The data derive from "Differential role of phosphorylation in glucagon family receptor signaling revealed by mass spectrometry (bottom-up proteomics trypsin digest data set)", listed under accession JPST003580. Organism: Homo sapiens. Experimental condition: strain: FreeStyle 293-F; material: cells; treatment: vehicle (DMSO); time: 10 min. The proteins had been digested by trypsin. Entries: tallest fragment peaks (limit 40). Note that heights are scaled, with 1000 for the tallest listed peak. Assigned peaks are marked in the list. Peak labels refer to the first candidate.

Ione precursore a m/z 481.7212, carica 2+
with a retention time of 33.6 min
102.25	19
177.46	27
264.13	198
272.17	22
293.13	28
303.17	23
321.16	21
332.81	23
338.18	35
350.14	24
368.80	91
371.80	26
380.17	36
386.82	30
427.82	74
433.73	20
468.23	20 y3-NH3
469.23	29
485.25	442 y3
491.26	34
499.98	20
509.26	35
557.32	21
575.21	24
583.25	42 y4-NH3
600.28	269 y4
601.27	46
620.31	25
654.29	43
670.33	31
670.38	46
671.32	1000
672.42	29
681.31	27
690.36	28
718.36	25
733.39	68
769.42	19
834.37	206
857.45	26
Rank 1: TFNDYFR - likely, 75%
Precursor neutral mass: 961.428 Da